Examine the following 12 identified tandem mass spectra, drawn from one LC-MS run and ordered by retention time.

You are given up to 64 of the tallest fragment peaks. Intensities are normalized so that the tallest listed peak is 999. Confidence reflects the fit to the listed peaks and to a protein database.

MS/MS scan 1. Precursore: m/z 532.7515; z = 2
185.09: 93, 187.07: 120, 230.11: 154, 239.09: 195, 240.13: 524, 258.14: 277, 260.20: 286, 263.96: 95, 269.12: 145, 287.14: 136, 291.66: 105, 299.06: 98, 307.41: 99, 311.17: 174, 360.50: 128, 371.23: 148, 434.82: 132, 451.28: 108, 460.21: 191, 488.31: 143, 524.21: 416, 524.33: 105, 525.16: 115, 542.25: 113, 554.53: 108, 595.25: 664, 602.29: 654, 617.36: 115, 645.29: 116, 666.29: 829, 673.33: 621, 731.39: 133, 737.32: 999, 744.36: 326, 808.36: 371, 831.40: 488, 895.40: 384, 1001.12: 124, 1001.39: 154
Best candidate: GEM[+15.9949]NEVELK
Confidence in the match: fairly high
Other possibilities: none in contention
Interpreted peaks: 187.07 = b2; 260.20 = y2; 371.23 = y3-H2O; 488.31 = y4; 617.36 = y5; 731.39 = y6
Probably co-isolated: GLSAAAASM[+15.9949]DR (2+, m/z 533.25): 258.14 = b3; 524.21 = y4; 595.25 = y5; 666.29 = y6; 737.32 = y7; 808.36 = y8; 895.40 = y9

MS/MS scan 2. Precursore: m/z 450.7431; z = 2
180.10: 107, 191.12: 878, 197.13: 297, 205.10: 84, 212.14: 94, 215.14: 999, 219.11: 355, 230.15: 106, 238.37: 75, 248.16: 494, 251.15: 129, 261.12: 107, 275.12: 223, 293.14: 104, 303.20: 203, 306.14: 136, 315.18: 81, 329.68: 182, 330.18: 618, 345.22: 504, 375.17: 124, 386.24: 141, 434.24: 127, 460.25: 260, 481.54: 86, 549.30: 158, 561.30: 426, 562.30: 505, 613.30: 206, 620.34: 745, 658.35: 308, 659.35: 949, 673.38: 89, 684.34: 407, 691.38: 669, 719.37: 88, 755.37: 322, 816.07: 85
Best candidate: EIPTDGIR
Confidence in the match: high
Other possibilities: none in contention
Interpreted peaks: 215.14 = a2; 329.68 = y6 2+; 345.22 = y3; 460.25 = y4; 561.30 = y5; 658.35 = y6
Probably co-isolated: FAAYM[+15.9949]GVK (2+, m/z 451.73): 219.11 = b2; 303.20 = y3; 613.30 = y5; 684.34 = y6; 755.37 = y7

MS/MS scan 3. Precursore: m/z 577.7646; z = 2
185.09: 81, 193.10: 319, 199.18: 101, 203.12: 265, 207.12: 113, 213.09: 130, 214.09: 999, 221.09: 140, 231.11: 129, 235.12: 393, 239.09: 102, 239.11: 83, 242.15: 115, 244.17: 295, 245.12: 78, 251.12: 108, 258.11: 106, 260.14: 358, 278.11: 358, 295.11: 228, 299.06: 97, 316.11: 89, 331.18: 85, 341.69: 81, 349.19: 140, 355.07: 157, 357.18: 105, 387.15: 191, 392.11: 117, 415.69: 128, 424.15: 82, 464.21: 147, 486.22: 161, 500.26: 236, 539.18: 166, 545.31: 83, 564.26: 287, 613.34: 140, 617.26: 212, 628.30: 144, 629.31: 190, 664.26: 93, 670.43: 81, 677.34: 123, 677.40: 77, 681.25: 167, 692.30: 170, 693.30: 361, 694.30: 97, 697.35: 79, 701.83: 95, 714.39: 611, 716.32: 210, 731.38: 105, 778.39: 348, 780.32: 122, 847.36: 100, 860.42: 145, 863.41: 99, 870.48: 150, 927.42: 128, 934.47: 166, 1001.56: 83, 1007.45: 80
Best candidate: FM[+15.9949]EDAAVMKP
Confidence in the match: fairly high
Other possibilities: none in contention
Interpreted peaks: 231.11 = b2-CH4SO; 244.17 = y2; 295.11 = b2; 424.15 = b3; 539.18 = b4; 545.31 = y5; 617.26 = b6-CH4SO; 681.25 = b6; 716.32 = b7-CH4SO; 731.38 = y7; 780.32 = b7; 847.36 = b8-CH4SO; 860.42 = y8; 1007.45 = y9
Probably co-isolated: GYGVTLGNAM[+15.9949]R (2+, m/z 577.79): 221.09 = b2; 278.11 = b3; 564.26 = y5; 677.34 = y6; 778.39 = y7; 934.47 = y9

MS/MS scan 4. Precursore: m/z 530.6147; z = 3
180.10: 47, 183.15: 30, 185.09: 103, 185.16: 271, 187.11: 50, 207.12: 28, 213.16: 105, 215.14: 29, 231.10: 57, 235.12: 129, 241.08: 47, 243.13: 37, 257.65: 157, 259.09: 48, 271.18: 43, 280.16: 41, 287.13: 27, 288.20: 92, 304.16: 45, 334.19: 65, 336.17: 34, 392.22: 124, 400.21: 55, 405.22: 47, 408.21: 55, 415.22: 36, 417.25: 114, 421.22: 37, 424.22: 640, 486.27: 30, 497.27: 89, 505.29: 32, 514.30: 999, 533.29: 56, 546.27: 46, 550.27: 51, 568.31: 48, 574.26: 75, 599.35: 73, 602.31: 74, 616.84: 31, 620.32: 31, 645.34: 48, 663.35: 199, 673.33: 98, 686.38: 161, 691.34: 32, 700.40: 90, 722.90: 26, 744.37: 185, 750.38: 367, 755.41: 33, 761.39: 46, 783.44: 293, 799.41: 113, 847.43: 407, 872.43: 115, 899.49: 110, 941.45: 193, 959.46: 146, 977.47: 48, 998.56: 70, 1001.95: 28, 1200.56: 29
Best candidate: EEVPHVAQSVPLER
Confidence in the match: high
Other possibilities: none in contention
Interpreted peaks: 231.10 = a2; 241.08 = b2-H2O; 257.65 = y4 2+; 259.09 = b2; 287.13 = y2-NH3; 304.16 = y2; 334.19 = internal-VPH; 405.22 = internal-PHVA; 417.25 = y3; 497.27 = y4-NH3; 514.30 = y4; 533.29 = internal-PHVAQ; 568.31 = y10 2+; 574.26 = b5-H2O; 616.84 = y11 2+; 620.32 = internal-PHVAQS; 673.33 = b6-H2O; 691.34 = b6; 700.40 = y6; 744.37 = b7-H2O; 872.43 = b8-H2O; 899.49 = y8; 959.46 = b9-H2O; 977.47 = b9; 998.56 = y9
Probably co-isolated: IVPSLEM[+15.9949]VR (2+, m/z 530.30): 213.16 = b2; 421.22 = y3; 550.27 = y4; 663.35 = y5; 750.38 = y6; 847.43 = y7

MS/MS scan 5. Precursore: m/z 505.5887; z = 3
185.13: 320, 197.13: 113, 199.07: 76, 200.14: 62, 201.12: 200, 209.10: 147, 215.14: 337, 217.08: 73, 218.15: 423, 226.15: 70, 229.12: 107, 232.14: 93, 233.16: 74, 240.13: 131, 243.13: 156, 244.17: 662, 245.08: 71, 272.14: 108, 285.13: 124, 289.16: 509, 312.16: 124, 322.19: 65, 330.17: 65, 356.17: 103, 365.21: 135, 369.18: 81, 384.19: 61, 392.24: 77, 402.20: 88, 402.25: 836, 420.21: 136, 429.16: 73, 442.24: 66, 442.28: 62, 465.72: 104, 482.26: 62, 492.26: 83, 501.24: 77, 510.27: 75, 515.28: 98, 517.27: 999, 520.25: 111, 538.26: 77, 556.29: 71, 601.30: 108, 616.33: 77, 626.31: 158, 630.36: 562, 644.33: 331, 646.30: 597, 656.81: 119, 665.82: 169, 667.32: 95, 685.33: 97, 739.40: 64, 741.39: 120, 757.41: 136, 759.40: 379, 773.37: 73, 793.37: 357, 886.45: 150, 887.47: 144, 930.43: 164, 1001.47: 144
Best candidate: ALESIAHFPESDAK
Confidence in the match: high
Other possibilities: none in contention
Interpreted peaks: 185.13 = b2; 200.14 = y2-H2O; 201.12 = y2-NH3; 218.15 = y2; 312.16 = internal-LES-H2O; 322.19 = internal-IAH; 330.17 = internal-LES; 356.17 = internal-AHF; 402.20 = y4-H2O; 420.21 = y4; 429.16 = internal-PESD; 465.72 = y8 2+; 501.24 = y9 2+; 601.30 = y11 2+; 646.30 = y6; 656.81 = y12-H2O 2+; 665.82 = y12 2+; 793.37 = y7; 930.43 = y8; 1001.47 = y9
Probably co-isolated: LEKEGSIEIDLGGR (3+, m/z 505.94): 232.14 = y2; 243.13 = b2; 289.16 = y3; 402.25 = y4; 517.27 = y5; 630.36 = y6; 644.33 = b6; 757.41 = b7; 759.40 = y7; 886.45 = b8

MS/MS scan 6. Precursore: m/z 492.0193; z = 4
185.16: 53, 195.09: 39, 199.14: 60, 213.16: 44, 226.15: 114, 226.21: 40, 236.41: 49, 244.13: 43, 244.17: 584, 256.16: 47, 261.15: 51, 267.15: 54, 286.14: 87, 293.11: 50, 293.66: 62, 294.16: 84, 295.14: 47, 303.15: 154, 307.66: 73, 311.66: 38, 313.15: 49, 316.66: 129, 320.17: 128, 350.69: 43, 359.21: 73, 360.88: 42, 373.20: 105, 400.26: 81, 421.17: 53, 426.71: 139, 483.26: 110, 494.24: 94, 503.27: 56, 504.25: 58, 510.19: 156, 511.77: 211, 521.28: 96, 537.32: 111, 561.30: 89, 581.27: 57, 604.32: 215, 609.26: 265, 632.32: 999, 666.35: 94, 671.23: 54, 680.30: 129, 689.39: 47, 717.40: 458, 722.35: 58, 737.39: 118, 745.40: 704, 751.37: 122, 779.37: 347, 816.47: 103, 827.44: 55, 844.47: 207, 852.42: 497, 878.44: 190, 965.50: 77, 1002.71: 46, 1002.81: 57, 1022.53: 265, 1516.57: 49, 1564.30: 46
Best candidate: YRPSQIVVGIDAEHGVPK
Confidence in the match: high
Other possibilities: none in contention
Interpreted peaks: 185.16 = internal-IV-CO; 195.09 = internal-HG; 199.14 = internal-VV; 213.16 = internal-IV; 226.15 = y2-H2O; 244.17 = y2; 256.16 = internal-VVG; 286.14 = internal-GID; 294.16 = internal-HGV; 295.14 = internal-PSQ-H2O; 303.15 = b2-NH3; 307.66 = b5-H2O 2+; 313.15 = internal-PSQ; 316.66 = b5 2+; 320.17 = b2; 373.20 = b6 2+; 400.26 = y4; 426.71 = y8 2+; 483.26 = y9 2+; 504.25 = b4; 511.77 = y10 2+; 537.32 = y5; 561.30 = y11 2+; 604.32 = a5; 632.32 = b5; 666.35 = y6; 717.40 = a6; 737.39 = y7; 745.40 = b6; 816.47 = a7; 827.44 = b7-NH3; 844.47 = b7; 852.42 = y8; 965.50 = y9; 1022.53 = y10

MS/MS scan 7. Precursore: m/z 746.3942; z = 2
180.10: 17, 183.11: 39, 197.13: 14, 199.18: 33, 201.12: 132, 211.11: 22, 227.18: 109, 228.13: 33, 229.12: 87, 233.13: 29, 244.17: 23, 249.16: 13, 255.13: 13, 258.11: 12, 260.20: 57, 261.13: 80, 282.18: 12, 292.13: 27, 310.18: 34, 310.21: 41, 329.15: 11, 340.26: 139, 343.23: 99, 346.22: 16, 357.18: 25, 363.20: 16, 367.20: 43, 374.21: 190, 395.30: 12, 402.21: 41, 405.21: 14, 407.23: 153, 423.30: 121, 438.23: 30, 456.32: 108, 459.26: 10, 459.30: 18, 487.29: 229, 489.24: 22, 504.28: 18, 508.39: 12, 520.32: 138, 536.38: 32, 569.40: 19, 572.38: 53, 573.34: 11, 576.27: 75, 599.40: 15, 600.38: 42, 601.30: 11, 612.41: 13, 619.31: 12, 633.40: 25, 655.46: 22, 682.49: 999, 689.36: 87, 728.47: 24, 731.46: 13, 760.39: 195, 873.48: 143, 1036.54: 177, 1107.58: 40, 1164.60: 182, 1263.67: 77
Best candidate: EVVGAYLALSDAQR
Confidence in the match: high
Other possibilities: none in contention
Interpreted peaks: 201.12 = a2; 211.11 = b2-H2O; 228.13 = internal-VGA; 229.12 = b2; 292.13 = internal-GAY; 310.18 = b3-H2O; 367.20 = b4-H2O; 374.21 = y3; 405.21 = internal-GAYL; 438.23 = b5-H2O; 489.24 = y4; 576.27 = y5; 601.30 = b6-H2O; 619.31 = b6; 689.36 = y6; 760.39 = y7; 873.48 = y8; 1036.54 = y9; 1107.58 = y10; 1164.60 = y11; 1263.67 = y12

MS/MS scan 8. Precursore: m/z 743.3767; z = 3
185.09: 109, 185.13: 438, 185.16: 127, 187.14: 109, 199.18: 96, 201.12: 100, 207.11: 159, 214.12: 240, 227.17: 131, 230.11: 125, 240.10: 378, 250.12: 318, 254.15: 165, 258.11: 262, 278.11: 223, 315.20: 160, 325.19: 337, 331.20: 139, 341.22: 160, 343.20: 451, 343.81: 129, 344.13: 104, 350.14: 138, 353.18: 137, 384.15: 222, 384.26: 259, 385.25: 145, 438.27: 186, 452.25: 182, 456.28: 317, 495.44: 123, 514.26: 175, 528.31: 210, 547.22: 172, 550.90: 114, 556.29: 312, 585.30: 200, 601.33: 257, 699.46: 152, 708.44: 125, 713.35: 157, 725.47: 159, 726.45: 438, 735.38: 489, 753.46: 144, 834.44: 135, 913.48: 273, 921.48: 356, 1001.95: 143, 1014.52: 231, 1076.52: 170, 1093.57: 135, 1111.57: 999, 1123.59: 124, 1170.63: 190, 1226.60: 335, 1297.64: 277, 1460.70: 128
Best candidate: ALEQIVNYADPTSIQAHTEK
Confidence in the match: high
Other possibilities: none in contention
Interpreted peaks: 185.13 = b2; 341.22 = internal-QIV; 350.14 = internal-YAD; 514.26 = y4; 556.29 = y10 2+; 585.30 = y5; 713.35 = y6; 913.48 = y8; 1014.52 = y9; 1093.57 = y10-H2O; 1111.57 = y10; 1226.60 = y11; 1297.64 = y12; 1460.70 = y13

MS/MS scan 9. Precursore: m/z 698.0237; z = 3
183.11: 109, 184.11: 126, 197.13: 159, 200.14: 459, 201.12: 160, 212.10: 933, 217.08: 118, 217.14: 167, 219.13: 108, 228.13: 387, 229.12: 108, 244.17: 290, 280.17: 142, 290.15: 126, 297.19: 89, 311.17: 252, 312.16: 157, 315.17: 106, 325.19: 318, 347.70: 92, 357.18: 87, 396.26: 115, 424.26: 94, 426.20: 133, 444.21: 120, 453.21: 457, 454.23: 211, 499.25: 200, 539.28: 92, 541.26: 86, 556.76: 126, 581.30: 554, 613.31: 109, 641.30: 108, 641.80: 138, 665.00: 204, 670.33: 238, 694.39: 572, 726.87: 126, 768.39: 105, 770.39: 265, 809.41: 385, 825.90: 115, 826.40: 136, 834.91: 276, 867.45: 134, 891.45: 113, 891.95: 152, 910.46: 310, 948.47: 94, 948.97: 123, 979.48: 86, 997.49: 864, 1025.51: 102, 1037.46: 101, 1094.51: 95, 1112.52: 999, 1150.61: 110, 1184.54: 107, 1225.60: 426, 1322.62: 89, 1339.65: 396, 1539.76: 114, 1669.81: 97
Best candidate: VPNIESLNLDSTDIKYDR
Confidence in the match: high
Other possibilities: none in contention
Interpreted peaks: 183.11 = internal-SL-H2O; 184.11 = internal-PN-CO; 197.13 = b2; 200.14 = internal-NI-CO; 201.12 = internal-SL; 212.10 = internal-PN; 217.08 = internal-ES; 228.13 = internal-NI; 229.12 = internal-LD; 290.15 = y2; 311.17 = b3; 315.17 = internal-SLN; 325.19 = internal-PNI; 347.70 = y5 2+; 357.18 = internal-NIE; 396.26 = a4; 424.26 = b4; 444.21 = internal-NIES; 453.21 = y3; 454.23 = internal-PNIE; 499.25 = y8 2+; 541.26 = internal-PNIES; 556.76 = y9 2+; 581.30 = y4; 613.31 = y10 2+; 665.00 = y17 3+; 670.33 = y11 2+; 694.39 = y5; 726.87 = y12 2+; 770.39 = y13 2+; 809.41 = y6; 825.90 = y14-H2O 2+; 826.40 = y14-NH3 2+; 834.91 = y14 2+; 867.45 = b8; 891.45 = y15 2+; 891.95 = y15 2+ M+1; 910.46 = y7; 948.47 = y16 2+; 948.97 = y16 2+ M+1; 979.48 = y8-H2O; 997.49 = y8; 1094.51 = y9-H2O; 1112.52 = y9; 1225.60 = y10; 1322.62 = y11-NH3; 1339.65 = y11; 1539.76 = y13

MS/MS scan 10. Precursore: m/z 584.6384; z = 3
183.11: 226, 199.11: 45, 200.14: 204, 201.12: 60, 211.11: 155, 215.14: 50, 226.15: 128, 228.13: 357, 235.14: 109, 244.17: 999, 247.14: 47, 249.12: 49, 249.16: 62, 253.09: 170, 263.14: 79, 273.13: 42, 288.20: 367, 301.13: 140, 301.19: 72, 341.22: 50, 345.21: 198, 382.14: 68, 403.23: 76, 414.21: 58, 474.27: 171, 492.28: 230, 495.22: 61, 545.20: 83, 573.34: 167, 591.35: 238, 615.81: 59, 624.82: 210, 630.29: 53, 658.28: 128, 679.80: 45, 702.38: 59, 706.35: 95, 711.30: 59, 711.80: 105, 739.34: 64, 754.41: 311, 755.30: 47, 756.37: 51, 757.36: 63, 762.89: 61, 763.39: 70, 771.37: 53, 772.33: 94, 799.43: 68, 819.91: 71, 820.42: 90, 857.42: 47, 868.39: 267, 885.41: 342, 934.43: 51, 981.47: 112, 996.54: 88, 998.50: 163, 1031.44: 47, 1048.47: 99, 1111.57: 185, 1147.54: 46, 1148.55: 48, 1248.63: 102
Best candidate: LNLYHDEIYVFTPK
Confidence in the match: high
Other possibilities: none in contention
Interpreted peaks: 199.11 = internal-TP; 200.14 = a2; 211.11 = b2-NH3; 226.15 = y2-H2O; 228.13 = b2; 235.14 = internal-YV-CO; 244.17 = y2; 247.14 = internal-VF; 249.12 = internal-FT; 253.09 = internal-HD; 263.14 = internal-YV; 273.13 = internal-YH-CO; 301.13 = internal-YH; 341.22 = b3; 345.21 = y3; 382.14 = internal-HDE; 414.21 = internal-LYH; 474.27 = y4-H2O; 492.28 = y4; 495.22 = internal-HDEI; 545.20 = internal-YHDE; 573.34 = y5-H2O; 591.35 = y5; 615.81 = y10-H2O 2+; 624.82 = y10 2+; 706.35 = y11 2+; 739.34 = b6-NH3; 754.41 = y6; 756.37 = b6; 762.89 = y12 2+; 763.39 = y12 2+ M+1; 819.91 = y13 2+; 820.42 = y13 2+ M+1; 857.42 = a7; 868.39 = b7-NH3; 885.41 = b7; 981.47 = b8-NH3; 996.54 = y8; 998.50 = b8; 1111.57 = y9; 1248.63 = y10
Probably co-isolated: DAFHHYIM[+15.9949]HHDLPEGLDIR (4+, m/z 583.78): 288.20 = y2; 403.23 = y3; 702.38 = y6; 799.43 = y7; 1031.44 = b8

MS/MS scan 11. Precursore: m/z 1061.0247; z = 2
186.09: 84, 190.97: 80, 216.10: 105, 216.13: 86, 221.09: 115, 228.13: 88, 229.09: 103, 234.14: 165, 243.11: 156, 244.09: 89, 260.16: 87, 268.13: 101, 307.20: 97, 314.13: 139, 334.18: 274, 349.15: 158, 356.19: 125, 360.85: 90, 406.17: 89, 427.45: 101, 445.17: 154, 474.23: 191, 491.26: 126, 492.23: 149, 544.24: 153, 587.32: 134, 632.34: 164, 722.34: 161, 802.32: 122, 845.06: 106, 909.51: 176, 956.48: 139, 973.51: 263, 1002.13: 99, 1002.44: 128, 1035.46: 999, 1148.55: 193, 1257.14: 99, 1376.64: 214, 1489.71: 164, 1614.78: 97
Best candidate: IGQGYLINNLPSEMVEESK
Confidence in the match: fairly high
Other possibilities: none in contention
Interpreted peaks: 186.09 = internal-GQ; 216.13 = y2-H2O; 221.09 = internal-GY; 228.13 = internal-IN; 229.09 = internal-NN; 234.14 = y2; 243.11 = internal-GQG; 314.13 = internal-PSE; 334.18 = internal-GYL; 349.15 = internal-QGY; 356.19 = b4; 406.17 = internal-GQGY; 445.17 = internal-PSEM; 492.23 = y4; 544.24 = internal-PSEMV; 632.34 = b6; 722.34 = y6; 956.48 = b9-NH3; 973.51 = b9; 1035.46 = y9; 1148.55 = y10; 1376.64 = y12; 1489.71 = y13

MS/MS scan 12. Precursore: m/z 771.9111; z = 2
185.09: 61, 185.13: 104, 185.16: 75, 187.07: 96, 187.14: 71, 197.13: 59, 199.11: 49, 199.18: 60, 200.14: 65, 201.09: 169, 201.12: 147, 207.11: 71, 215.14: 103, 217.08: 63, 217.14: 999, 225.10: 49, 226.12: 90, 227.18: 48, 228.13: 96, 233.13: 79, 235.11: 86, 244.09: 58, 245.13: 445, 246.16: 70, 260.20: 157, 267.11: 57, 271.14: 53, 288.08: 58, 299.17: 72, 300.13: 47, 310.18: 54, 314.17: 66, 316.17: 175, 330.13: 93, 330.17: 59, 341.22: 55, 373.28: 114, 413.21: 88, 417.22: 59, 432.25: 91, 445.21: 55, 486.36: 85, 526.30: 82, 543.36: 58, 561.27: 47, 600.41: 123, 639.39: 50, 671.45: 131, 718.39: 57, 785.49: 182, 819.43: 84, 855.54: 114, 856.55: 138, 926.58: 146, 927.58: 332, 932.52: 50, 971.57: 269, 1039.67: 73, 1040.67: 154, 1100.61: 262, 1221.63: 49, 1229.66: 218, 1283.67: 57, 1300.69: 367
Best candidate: DGDSEIAAQILLAAR
Confidence in the match: fairly high
Other possibilities: none in contention
Interpreted peaks: 246.16 = y2; 288.08 = b3; 543.36 = y5; 855.54 = y8; 926.58 = y9; 1039.67 = y10

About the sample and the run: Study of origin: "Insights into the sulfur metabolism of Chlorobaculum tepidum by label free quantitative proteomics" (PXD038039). The origin of the sample is Chlorobaculum tepidum TLS. Conditions of this sample: material: whole cell lysate; time: 20 hours post incubation. Digest: trypsin. Fragmented by HCD.